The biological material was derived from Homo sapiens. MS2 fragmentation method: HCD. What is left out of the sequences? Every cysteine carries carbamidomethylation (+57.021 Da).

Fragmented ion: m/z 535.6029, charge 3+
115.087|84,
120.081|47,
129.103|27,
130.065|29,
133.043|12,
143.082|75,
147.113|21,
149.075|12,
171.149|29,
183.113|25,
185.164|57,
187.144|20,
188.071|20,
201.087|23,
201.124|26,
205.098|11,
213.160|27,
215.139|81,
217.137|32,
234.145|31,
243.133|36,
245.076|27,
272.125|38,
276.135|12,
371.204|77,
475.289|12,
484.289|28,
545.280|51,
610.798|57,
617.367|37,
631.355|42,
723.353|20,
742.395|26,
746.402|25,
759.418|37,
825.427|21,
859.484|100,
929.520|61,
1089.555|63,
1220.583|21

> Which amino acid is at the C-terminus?
K, that is, lysine.

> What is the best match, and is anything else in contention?
AAEIMCGLQFLHSK [99%]

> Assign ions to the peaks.
115.087,a2
120.081,imm F
129.103,y1-H2O
133.043,imm C(cam)
143.082,b2
147.113,y1
201.087,AE internal
215.139,EI-CO internal
234.145,y2
243.133,EI internal
272.125,b3
276.135,QF internal
371.204,y3
484.289,y4
545.280,y9(2+)
610.798,y10(2+)
631.355,y5
723.353,y12-NH3(2+)
742.395,y6-NH3
759.418,y6
929.520,y8
1089.555,y9
1220.583,y10

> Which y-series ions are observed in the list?
y1, y2, y3, y4, y5, y6, y8, y9 and y10.

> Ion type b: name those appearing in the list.
b2 and b3.